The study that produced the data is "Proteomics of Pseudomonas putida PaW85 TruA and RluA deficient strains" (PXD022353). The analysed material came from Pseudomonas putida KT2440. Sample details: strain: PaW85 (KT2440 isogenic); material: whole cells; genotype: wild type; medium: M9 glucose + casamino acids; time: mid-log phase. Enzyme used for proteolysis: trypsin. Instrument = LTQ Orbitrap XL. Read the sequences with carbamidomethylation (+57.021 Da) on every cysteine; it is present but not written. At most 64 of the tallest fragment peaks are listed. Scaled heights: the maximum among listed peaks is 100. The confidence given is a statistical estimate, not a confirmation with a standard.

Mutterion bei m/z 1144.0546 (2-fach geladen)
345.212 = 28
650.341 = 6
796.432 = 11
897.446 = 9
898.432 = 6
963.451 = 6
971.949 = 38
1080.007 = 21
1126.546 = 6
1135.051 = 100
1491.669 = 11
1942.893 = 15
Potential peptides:
1) EGAQEAHEAIRPSDVNTHPTK | weak, 60%
2) something unlisted | weak, 40%
Ions assigned:
345.212	y3
796.432	y7
1491.669	b14
1942.893	b18
971.949	b18(2+)
1135.051	precursor-18(2+)